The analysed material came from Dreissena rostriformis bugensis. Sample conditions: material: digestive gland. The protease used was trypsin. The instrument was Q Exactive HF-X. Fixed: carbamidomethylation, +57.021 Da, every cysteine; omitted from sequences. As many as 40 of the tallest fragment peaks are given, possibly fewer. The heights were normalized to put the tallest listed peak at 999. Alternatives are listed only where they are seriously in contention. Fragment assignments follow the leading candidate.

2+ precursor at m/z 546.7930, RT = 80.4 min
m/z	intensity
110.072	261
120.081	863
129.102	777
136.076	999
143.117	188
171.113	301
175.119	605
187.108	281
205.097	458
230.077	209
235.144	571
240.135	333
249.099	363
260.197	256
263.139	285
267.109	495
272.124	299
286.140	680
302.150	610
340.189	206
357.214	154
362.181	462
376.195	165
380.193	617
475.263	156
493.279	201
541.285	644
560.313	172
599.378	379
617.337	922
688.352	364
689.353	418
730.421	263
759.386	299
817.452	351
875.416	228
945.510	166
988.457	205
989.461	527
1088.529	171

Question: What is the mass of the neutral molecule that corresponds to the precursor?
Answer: 1091.571 Da, which is the difference m/z − 1.00728 multiplied by 2.

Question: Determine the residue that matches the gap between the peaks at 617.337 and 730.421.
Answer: They sit 113.084 apart, and that matches leucine or isoleucine (L/I) (residue mass 113.084).

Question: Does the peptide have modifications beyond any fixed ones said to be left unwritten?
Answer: No, none to report.

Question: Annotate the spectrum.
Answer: immonium F at 120.081; y1 at 175.119; b2 at 205.097; y4 at 376.195; y6 at 560.313; y7 at 617.337; y8 at 730.421; y9 at 817.452; y11 at 945.510

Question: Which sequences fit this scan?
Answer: FGASLGALSGGR, probability 99%
Probably mixed in: LGDVYVNDAFGTAHR, 3+, precursor 545.60. Ions: b2 at 171.113; b3 at 286.140; y5 at 541.285; y6 at 688.352; y7 at 759.386; y9 at 988.457